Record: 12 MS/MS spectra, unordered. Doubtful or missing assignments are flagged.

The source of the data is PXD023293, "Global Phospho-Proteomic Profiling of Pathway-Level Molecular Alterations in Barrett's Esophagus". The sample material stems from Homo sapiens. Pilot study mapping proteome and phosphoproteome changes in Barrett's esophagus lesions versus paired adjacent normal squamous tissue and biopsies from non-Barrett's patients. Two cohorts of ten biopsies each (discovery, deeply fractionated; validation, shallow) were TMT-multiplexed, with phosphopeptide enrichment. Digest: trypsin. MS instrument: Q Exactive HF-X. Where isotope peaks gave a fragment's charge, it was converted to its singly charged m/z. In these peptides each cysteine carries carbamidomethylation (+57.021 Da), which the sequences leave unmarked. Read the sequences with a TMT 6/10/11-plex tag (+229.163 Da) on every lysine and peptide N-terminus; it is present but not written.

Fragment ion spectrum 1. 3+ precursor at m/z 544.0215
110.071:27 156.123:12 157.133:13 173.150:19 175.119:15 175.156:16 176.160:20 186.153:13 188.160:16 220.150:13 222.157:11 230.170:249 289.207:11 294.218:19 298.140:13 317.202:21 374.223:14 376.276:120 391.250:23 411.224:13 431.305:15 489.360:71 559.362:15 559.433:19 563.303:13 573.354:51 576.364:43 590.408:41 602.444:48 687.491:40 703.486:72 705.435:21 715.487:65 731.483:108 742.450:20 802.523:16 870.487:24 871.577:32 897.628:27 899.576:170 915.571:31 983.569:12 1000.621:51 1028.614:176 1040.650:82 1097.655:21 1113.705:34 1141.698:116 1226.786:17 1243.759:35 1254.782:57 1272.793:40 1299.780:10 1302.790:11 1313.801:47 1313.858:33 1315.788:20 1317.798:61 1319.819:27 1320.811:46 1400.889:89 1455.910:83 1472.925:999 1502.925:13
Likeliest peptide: SGKPAELLK, probability 98%
Calculated mass: 1629.0434 Da
Precursor error: -0.4 ppm
Cleavages seen: 8 of 8
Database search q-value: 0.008
Organism: Homo sapiens
Order taken from the database: none
Peak annotations:
  230.170 whole tag
  289.207 a1+
  298.140 int(PAE)
  317.202 b1+
  374.223 b2+
  376.276 y1+
  411.224 int(PAEL)
  489.360 y2+
  602.444 y3+
  703.486 a3+
  731.483 b3+
  802.523 y5+
  871.577 a5+
  899.576 b5+
  1000.621 a6+
  1028.614 b6+
  1113.705 a7+
  1141.698 b7+
  1226.786 a8+
  1254.782 b8+
  1313.858 y8+

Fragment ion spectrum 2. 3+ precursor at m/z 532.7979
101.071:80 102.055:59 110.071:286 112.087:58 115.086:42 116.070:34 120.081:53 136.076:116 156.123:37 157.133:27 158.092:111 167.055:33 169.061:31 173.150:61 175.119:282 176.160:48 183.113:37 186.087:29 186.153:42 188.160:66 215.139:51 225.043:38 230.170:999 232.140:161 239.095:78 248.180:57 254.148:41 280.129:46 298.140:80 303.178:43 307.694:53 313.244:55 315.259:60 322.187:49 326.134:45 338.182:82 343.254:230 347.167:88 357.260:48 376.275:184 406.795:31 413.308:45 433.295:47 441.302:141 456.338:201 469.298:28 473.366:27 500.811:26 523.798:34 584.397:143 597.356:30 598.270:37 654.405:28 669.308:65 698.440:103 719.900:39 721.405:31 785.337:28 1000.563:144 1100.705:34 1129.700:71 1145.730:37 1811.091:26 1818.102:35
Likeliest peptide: no peptide assigned

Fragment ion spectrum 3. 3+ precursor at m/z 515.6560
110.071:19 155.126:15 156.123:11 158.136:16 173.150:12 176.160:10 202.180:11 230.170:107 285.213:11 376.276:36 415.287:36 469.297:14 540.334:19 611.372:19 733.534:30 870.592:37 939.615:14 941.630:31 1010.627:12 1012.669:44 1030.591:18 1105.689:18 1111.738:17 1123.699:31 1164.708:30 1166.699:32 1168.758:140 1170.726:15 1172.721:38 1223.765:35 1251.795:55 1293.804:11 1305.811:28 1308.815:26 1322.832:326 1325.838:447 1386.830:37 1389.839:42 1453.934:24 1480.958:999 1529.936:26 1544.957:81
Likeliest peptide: M(+15.99)GVAAHKK, probability 90%
Calculated mass: 1543.9477 Da
Precursor error: -1.0 ppm
Cleavages seen: 7 of 7
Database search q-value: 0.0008
Organism: Homo sapiens
Order taken from the database: none
Peak annotations:
  110.071 imm(H)
  230.170 whole tag
  376.276 y1+
  469.297 b3-CH4SO+
  540.334 b4-CH4SO+
  611.372 b5-CH4SO+
  733.534 y2+
  870.592 y3+
  941.630 y4+
  1012.669 y5+
  1105.689 b7-CH4SO+
  1111.738 y6+
  1168.758 y7+
  1544.957 prec+

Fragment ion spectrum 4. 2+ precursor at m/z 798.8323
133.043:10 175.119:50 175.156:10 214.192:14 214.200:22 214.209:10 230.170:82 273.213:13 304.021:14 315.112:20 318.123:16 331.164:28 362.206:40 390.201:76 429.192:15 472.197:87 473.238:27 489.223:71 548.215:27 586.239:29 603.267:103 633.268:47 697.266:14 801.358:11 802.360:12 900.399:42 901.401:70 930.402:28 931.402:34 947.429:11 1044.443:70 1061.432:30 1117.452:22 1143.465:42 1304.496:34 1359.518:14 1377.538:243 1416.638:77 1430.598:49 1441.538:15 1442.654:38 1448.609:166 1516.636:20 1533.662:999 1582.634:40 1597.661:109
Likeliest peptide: CM(+15.99)CPAENPGCR, probability 99%
Calculated mass: 1595.6516 Da
Precursor error: -1.0 ppm
Cleavages seen: 5 of 10
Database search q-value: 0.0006
Organism: Homo sapiens
Order taken from the database: M2-C3, P4-E6, P8-C10
Peak annotations:
  133.043 imm(C(cam))
  175.119 y1+
  230.170 whole tag
  318.123 y2-NH3+
  362.206 a1+
  390.201 b1+
  472.197 y4-NH3+
  473.238 b2-CH4SO+
  489.223 y4+
  586.239 y5-NH3+
  603.267 y5+
  633.268 b3-CH4SO+
  697.266 b3+
  801.358 b5-CH4SO+
  900.399 y8+
  930.402 b6-CH4SO+
  1044.443 b7-CH4SO+
  1143.465 y10-CH4SO+

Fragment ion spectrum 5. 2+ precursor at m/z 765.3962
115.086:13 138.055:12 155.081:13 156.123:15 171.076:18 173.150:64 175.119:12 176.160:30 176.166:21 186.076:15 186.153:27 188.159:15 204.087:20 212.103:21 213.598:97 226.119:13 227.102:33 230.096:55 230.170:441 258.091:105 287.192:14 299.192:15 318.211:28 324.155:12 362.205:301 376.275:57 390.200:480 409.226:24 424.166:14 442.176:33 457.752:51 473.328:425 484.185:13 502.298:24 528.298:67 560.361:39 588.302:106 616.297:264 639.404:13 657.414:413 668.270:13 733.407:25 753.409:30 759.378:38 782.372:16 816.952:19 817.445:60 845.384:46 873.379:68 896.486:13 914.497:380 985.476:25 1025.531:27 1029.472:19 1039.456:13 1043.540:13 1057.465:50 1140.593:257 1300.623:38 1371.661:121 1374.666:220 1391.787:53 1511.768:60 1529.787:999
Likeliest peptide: CPEPCPSPK, probability 99%
Calculated mass: 1528.7784 Da
Precursor error: -0.3 ppm
Cleavages seen: 8 of 8
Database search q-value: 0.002
Organism: Homo sapiens
Order taken from the database: none
Peak annotations:
  227.102 int(PE)
  230.096 int(PC-CO)
  230.170 whole tag
  258.091 int(PC)
  324.155 int(PEP)
  362.205 a1+
  376.275 y1+
  390.200 b1+
  409.226 y5++
  442.176 int(PCPS)
  457.752 y6++
  473.328 y2+
  484.185 int(PEPC)
  560.361 y3+
  588.302 a3+
  616.297 b3+
  639.404 y4-H2O+
  657.414 y4+
  668.270 int(PEPCPS)
  817.445 y5+
  845.384 a5+
  873.379 b5+
  896.486 y6-H2O+
  914.497 y6+
  1025.531 y7-H2O+
  1029.472 a7+
  1039.456 b7-H2O+
  1043.540 y7+
  1057.465 b7+
  1140.593 y8+
  1529.787 prec+

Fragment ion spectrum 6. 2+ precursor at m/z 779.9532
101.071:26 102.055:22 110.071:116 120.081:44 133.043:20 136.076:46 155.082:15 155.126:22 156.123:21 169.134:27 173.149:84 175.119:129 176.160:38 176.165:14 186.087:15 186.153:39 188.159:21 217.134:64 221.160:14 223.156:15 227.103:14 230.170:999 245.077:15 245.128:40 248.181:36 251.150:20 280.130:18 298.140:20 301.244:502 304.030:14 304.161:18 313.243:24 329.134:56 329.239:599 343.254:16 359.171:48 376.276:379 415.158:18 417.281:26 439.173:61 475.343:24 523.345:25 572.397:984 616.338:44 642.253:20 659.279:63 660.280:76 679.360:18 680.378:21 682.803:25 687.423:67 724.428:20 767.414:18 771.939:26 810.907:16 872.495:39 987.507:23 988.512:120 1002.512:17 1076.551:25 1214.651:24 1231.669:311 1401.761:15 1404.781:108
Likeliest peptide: VPFNGQDPVK, probability 98%
Calculated mass: 1557.8921 Da
Precursor error: -0.1 ppm
Cleavages seen: 5 of 9
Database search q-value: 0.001
Organism: Homo sapiens
Order taken from the database: P2-Q6
Peak annotations:
  101.071 imm(Q)
  120.081 imm(F)
  186.087 int(GQ)
  217.134 int(PF-CO)
  230.170 whole tag
  245.128 int(PF)
  301.244 a1+
  329.239 b1+
  359.171 int(PFN)
  376.276 y1+
  415.158 int(NGQD)
  475.343 y2+
  572.397 y3+
  659.279 int(PFNGQD)
  687.423 y4+
  987.507 b7+

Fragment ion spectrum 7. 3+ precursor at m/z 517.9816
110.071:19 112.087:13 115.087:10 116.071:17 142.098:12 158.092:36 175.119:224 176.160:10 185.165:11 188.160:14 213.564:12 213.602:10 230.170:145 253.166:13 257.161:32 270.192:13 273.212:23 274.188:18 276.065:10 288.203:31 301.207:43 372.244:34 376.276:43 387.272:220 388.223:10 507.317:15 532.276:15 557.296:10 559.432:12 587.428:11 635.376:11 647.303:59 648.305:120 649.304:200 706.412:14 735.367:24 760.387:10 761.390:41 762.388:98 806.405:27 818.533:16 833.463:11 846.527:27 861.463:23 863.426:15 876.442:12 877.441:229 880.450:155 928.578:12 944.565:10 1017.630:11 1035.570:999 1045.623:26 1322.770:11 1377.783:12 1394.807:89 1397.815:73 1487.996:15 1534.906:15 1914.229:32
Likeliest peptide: KMQAQMK, probability 90%
Calculated mass: 1550.9245 Da
Precursor error: -1.0 ppm
Cleavages seen: 5 of 6
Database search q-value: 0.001
Organism: Homo sapiens
Order taken from the database: M2-Q3
Peak annotations:
  230.170 whole tag
  376.276 y1+
  507.317 y2+
  559.432 a1+
  587.428 b1+
  635.376 y3+
  706.412 y4+
  818.533 a3+
  846.527 b3+
  1017.630 a5+
  1045.623 b5+

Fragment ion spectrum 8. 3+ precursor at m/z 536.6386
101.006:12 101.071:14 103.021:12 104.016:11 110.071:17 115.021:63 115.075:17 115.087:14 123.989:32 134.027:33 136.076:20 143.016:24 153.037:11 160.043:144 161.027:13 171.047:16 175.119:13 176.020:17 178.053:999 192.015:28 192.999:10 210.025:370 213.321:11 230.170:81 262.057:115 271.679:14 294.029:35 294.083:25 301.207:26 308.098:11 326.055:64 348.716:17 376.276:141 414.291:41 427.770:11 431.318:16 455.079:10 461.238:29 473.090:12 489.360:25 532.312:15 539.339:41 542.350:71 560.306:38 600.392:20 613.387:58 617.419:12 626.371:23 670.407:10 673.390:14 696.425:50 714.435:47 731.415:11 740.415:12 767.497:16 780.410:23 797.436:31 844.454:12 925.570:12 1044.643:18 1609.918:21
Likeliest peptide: ACVINGM(+15.99)QLK, probability 90%
Calculated mass: 1606.8941 Da
Precursor error: -0.1 ppm
Cleavages seen: 8 of 9
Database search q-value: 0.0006
Organism: Homo sapiens
Order taken from the database: N5-G6
Peak annotations:
  101.071 imm(Q)
  230.170 whole tag
  301.207 b1+
  376.276 y1+
  461.238 b2+
  489.360 y2+
  532.312 a3+
  560.306 b3+
  600.392 y3-NH3+
  617.419 y3+
  673.390 b4+
  844.454 b6+

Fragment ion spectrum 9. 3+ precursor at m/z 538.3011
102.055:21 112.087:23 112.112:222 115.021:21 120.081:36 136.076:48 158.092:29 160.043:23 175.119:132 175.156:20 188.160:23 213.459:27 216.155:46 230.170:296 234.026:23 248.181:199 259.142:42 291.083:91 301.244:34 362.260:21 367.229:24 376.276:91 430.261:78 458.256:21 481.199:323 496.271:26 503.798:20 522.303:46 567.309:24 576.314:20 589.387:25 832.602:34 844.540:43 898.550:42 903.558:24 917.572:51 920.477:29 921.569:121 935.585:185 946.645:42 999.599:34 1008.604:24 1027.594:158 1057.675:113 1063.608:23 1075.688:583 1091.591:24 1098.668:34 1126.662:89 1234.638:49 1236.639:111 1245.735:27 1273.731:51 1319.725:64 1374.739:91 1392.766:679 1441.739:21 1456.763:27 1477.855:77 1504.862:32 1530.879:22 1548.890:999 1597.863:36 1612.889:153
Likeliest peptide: GGNM(+15.99)KEVFTR, probability 90%
Calculated mass: 1611.8809 Da
Precursor error: +0.4 ppm
Cleavages seen: 4 of 9
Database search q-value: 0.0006
Organism: Homo sapiens
Order taken from the database: G1-N3, K5-E6, V7-T9
Peak annotations:
  102.055 imm(E)
  112.087 imm(R-NH3)
  120.081 imm(F)
  158.092 y1-NH3+
  175.119 y1+
  230.170 whole tag
  259.142 y2-NH3+
  430.261 a3+
  458.256 b3+
  522.303 y4+
  898.550 b5-CH4SO+
  1008.604 y6+
  1027.594 b6-CH4SO+
  1091.591 b6+
  1126.662 b7-CH4SO+
  1273.731 b8-CH4SO+
  1319.725 b8-H2O+
  1612.889 prec+

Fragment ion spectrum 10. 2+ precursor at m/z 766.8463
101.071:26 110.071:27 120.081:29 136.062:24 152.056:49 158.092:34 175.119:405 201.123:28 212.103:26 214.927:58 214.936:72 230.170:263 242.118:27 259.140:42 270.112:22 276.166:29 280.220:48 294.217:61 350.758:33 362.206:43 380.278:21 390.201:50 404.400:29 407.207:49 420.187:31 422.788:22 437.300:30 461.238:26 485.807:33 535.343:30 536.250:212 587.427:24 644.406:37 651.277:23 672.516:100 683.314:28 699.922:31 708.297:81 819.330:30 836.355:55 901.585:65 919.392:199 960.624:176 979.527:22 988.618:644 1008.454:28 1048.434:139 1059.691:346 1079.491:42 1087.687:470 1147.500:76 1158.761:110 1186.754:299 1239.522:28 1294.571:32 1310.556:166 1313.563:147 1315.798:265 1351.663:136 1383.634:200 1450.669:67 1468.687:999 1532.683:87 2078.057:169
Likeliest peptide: CAM(+15.99)CQSIFDR, probability 90%
Calculated mass: 1531.6784 Da
Precursor error: -0.3 ppm
Cleavages seen: 3 of 9
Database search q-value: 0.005
Organism: Homo sapiens
Order taken from the database: M3-D9
Peak annotations:
  101.071 imm(Q)
  120.081 imm(F)
  158.092 y1-NH3+
  175.119 y1+
  230.170 whole tag
  362.206 a1+
  390.201 b1+
  420.187 y3-NH3+
  461.238 b2+
  919.392 b6-CH4SO+
  1008.454 y8-CH4SO+
  1079.491 y9-CH4SO+
  1294.571 b9-CH4SO+
  1532.683 prec+

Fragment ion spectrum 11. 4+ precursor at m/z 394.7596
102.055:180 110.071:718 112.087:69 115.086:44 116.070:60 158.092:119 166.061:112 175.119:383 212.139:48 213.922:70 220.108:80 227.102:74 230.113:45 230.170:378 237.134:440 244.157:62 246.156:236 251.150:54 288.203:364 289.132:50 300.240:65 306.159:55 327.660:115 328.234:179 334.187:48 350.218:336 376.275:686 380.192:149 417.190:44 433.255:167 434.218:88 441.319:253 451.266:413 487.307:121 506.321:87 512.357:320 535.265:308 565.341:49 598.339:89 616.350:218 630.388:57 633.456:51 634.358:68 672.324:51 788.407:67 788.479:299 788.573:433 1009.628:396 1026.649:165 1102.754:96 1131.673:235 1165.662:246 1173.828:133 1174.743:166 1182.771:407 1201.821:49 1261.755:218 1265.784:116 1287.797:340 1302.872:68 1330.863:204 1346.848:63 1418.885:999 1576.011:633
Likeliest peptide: KKASVEAR, probability 90%
Calculated mass: 1575.0077 Da
Precursor error: +1.0 ppm
Cleavages seen: 4 of 7
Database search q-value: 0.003
Organism: Homo sapiens
Order taken from the database: K1-S4
Peak annotations:
  102.055 imm(E)
  112.087 imm(R-NH3)
  158.092 y1-NH3+
  175.119 y1+
  230.170 whole tag
  246.156 y2+
  1102.754 b4+
  1173.828 a5+
  1201.821 b5+
  1302.872 a6+
  1330.863 b6+
  1576.011 prec+

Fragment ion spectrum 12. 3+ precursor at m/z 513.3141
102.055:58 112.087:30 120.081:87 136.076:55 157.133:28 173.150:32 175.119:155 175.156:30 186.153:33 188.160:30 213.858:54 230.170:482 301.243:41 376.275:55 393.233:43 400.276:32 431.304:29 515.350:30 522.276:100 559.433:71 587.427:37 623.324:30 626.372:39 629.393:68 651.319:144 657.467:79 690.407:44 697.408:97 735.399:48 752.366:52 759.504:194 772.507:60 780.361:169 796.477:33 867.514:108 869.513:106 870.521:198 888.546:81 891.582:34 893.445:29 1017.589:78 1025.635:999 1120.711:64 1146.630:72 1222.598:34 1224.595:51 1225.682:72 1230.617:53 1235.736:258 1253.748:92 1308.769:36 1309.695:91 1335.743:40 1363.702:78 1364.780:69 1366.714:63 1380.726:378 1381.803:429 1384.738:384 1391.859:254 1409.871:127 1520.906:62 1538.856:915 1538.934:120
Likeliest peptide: KANFKDQ, probability 75%
Peak annotations:
  120.081 imm(F)
  230.170 whole tag
  559.433 a1+
  587.427 b1+
  772.507 b3+
  1391.859 b6+